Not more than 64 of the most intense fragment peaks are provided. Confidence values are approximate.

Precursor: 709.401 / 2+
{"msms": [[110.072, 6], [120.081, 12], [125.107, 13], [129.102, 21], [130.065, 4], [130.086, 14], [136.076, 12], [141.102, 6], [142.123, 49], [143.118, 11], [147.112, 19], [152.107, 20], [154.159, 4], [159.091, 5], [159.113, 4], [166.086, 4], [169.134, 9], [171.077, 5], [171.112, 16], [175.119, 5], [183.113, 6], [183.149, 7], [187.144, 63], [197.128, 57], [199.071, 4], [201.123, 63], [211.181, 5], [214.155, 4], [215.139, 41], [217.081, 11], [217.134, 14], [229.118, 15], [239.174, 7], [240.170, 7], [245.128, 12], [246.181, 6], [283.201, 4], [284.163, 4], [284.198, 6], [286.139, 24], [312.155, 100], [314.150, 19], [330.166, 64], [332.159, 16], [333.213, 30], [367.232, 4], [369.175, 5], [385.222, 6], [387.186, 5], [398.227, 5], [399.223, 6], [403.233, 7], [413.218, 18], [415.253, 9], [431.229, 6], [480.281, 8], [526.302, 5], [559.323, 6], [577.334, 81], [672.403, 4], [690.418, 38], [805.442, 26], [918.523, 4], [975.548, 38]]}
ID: LTDIGLDLPFSVK, probability 99%
Mods: none | Elemental formula: C66H108N14O20 | Calculated monoisotopic mass: 1416.7864 Da | Explained intensity: 77% | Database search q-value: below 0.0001 | From protein: ABC transporter family protein (BG04_2438, A0A0B6APX4) | Residues: 234-246 | Organism: Priestia megaterium | Observed mass: 1416.787 Da
Peak assignments: 312.155 b3-H2O; 577.334 y5; 330.166 b3; 187.144 a2; 201.123 int DI-CO; 197.128 b2-H2O; 215.139 b2; 975.548 y9; 690.418 y6; 333.213 y3; 805.442 y7; 286.139 int DIG; 129.102 y1-H2O; 147.112 y1; 314.150 int PFS-H2O; 171.112 int IG; 332.159 int PFS; 229.118 int DI; 130.086 y1-NH3; 217.134 int PF-CO; 245.128 int PF; 120.081 imm(F); 143.118 int IG-CO; 217.081 int TD; 480.281 y4; 246.181 y2; 431.229 int PFSV; 399.223 int DIGL; 559.323 y5-H2O; 284.198 int IGL; 387.186 int TDIG; 672.403 y6-H2O; 918.523 y8; 199.071 int TD-H2O

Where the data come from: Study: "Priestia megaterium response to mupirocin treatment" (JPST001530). The biological material was derived from Priestia megaterium NBRC 15308 = ATCC 14581. The digesting enzyme was trypsin. Note that the instrument was Q Exactive.